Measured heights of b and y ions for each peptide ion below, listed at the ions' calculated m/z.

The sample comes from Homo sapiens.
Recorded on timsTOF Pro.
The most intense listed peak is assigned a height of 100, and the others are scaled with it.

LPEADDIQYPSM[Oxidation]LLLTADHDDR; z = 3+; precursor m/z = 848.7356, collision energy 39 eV
(290.146; 44) (y2) / (340.187; 33) (b3) / (405.173; 15) (y3) / (411.224; 32) (b4) / (415.175; 43) (y7++) / (471.717; 47) (y8++) /
(526.251; 51) (b5) / (542.232; 87) (y4) / (584.801; 33) (y10++) / (641.278; 80) (b6) / (657.259; 38) (y5) / (658.319; 20) (y11++) /
(701.835; 55) (y12++) / (728.296; 87) (y6) / (750.362; 63) (y13++) / (754.362; 40) (b7) / (829.344; 47) (y7) / (831.893; 69) (y14++) /
(882.420; 52) (b8) / (895.923; 31) (y15++) / (942.428; 100) (y8) / (1009.978; 37) (y17++) / (1045.484; 7) (b9) / (1055.512; 51) (y9) /
(1067.491; 30) (y18++) / (1103.010; 28) (y19++) / (1128.031; 24) (b20++) / (1142.536; 44) (b10) / (1167.531; 35) (y20++) / (1168.596; 41) (y10) /
(1216.058; 47) (y21++) / (1229.568; 6) (b11) / (1315.631; 14) (y11) / (1376.604; 6) (b12) / (1499.716; 26) (y13)

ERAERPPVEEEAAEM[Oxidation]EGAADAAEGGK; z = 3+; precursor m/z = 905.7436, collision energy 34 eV
(486.231; 80) (b4) / (532.273; 45) (y6) / (642.332; 23) (b5) / (661.820; 100) (b11++) / (935.418; 47) (b16++) / (963.929; 64) (b17++) /
(1092.479; 37) (b20++) / (1228.037; 59) (b23++) / (1256.548; 26) (b24++)

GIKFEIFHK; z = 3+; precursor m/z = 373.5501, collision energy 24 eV
(284.172; 34) (y2) / (431.240; 100) (y3) / (446.276; 45) (b4) / (474.769; 92) (y7++) / (544.324; 34) (y4) / (575.319; 19) (b5) /
(673.367; 34) (y5) / (688.403; 38) (b6) / (820.435; 84) (y6)

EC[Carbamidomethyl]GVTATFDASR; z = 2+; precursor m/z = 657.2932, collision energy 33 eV
(333.188; 98) (y3) / (347.102; 87) (b3) / (448.215; 100) (y4) / (595.283; 37) (y5) / (618.255; 40) (b6) / (696.331; 42) (y6) /
(868.416; 48) (y8) / (981.398; 28) (b9) / (1139.467; 37) (b11) / (1184.536; 27) (y11)

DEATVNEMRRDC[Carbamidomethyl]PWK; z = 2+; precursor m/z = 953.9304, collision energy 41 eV
(245.077; 49) (b2) / (316.114; 100) (b3) / (417.162; 47) (b4) / (516.230; 45) (b5) / (630.273; 60) (b6) / (759.316; 43) (b7) /
(1148.545; 12) (y8) / (1662.784; 44) (y13)

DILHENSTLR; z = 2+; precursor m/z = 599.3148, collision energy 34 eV
(342.202; 31) (b3) / (479.261; 100) (b4) / (590.326; 39) (y5) / (608.304; 15) (b5) / (719.368; 41) (y6) / (856.427; 28) (y7) /
(1023.511; 45) (b9)

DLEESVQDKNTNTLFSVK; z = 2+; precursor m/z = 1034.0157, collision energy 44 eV
(333.213; 66) (y3) / (480.282; 74) (y4) / (487.203; 100) (b4) / (574.235; 56) (b5) / (694.413; 65) (y6) / (808.456; 68) (y7) /
(909.504; 15) (y8) / (916.389; 15) (b8) / (1151.642; 18) (y10) / (1266.669; 16) (y11) / (1394.727; 97) (y12) / (1587.750; 46) (b14)

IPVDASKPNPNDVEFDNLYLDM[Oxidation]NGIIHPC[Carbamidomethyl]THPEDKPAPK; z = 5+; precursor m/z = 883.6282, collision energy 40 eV
(310.213; 80) (b3) / (412.255; 100) (y4) / (425.239; 37) (b4) / (441.240; 70) (y8++) / (496.277; 47) (b5) / (540.350; 29) (y5) /
(583.309; 49) (b6) / (624.815; 43) (b12++) / (640.309; 83) (y11++) / (674.349; 29) (b13++) / (688.835; 29) (y12++) / (711.404; 24) (b7) /
(738.870; 62) (b14++) / (757.364; 22) (y13++) / (812.404; 33) (b15++) / (813.906; 40) (y14++) / (869.918; 78) (b16++) / (870.448; 31) (y15++) /
(881.473; 9) (y8) / (926.939; 27) (b17++) / (983.481; 59) (b18++) / (1029.498; 81) (y18++) / (1065.013; 8) (b19++) / (1087.012; 26) (y19++) /
(1143.554; 52) (y20++)

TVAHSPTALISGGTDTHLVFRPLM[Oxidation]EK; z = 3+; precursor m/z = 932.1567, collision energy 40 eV
(276.155; 81) (y2) / (409.219; 60) (b4) / (423.191; 55) (y3) / (496.251; 100) (b5) / (647.344; 53) (b14++) / (693.882; 76) (y11++) /
(694.352; 22) (b7) / (765.389; 26) (b8) / (789.429; 9) (y6) / (823.910; 10) (b17++) / (858.941; 65) (y15++) / (878.473; 60) (b9) /
(880.452; 73) (b18++) / (902.457; 19) (y16++) / (929.987; 44) (b19++) / (936.497; 22) (y7) / (958.999; 27) (y17++) / (991.557; 31) (b10) /
(1003.521; 44) (b20++) / (1015.541; 34) (y18++) / (1035.566; 10) (y8) / (1148.650; 57) (y9) / (1150.109; 89) (y21++) / (1193.625; 52) (y22++) /
(1262.155; 10) (y23++) / (1285.708; 25) (y10)

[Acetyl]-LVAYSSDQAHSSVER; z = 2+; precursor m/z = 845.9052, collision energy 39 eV
(255.170; 28) (b2) / (304.162; 71) (y2) / (326.207; 63) (b3) / (403.230; 25) (y3) / (489.271; 58) (b4) / (490.262; 75) (y4) /
(576.303; 39) (b5) / (577.294; 43) (y5) / (663.335; 60) (b6) / (714.353; 100) (y6) / (778.362; 41) (b7) / (785.390; 28) (y7) /
(913.449; 49) (y8) / (977.457; 40) (b9) / (1028.476; 39) (y9) / (1114.516; 11) (b10) / (1115.508; 25) (y10) / (1202.540; 48) (y11) /
(1365.603; 12) (y12) / (1387.649; 51) (b13) / (1436.640; 36) (y13)

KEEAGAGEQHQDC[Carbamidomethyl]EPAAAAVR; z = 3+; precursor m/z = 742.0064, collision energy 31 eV
(328.198; 11) (y7++) / (387.187; 23) (b3) / (458.225; 43) (b4) / (519.236; 93) (b10++) / (558.336; 60) (y6) / (583.265; 38) (b11++) /
(586.283; 75) (b6) / (594.277; 46) (y11++) / (640.779; 73) (b12++) / (655.389; 100) (y7) / (662.807; 78) (y12++) / (720.794; 58) (b13++) /
(726.836; 65) (y13++) / (819.868; 53) (y15++) / (883.897; 58) (y17++) / (900.406; 56) (b9) / (919.416; 66) (y18++) / (944.462; 20) (y9) /
(983.937; 59) (y19++) / (1037.465; 67) (b10) / (1048.458; 92) (y20++) / (1059.489; 22) (y10)

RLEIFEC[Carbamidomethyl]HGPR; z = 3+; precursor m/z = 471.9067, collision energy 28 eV
(233.630; 27) (y4++) / (270.192; 44) (b2) / (272.172; 50) (y2) / (313.645; 24) (y5++) / (329.193; 59) (y3) / (330.197; 20) (b5++) /
(378.166; 20) (y6++) / (399.235; 99) (b3) / (451.701; 25) (y7++) / (466.252; 83) (y4) / (508.243; 16) (y8++) / (512.319; 100) (b4) /
(571.774; 34) (b9++) / (626.283; 89) (y5) / (629.306; 23) (y10++) / (659.388; 49) (b5) / (755.325; 28) (y6) / (788.430; 25) (b6) /
(902.394; 24) (y7) / (948.461; 21) (b7) / (1015.478; 3) (y8) / (1085.520; 18) (b8)

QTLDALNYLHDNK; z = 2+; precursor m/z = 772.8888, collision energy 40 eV
(230.114; 22) (b2) / (261.156; 62) (y2) / (343.198; 20) (b3) / (376.183; 27) (y3) / (458.225; 26) (b4) / (513.242; 100) (y4) /
(529.262; 34) (b5) / (626.326; 50) (y5) / (642.346; 24) (b6) / (756.389; 41) (b7) / (789.389; 18) (y6) / (903.432; 47) (y7) /
(919.452; 18) (b8) / (1016.516; 38) (y8) / (1087.553; 32) (y9) / (1202.580; 54) (y10) / (1284.622; 8) (b11) / (1315.664; 32) (y11) /
(1416.712; 12) (y12)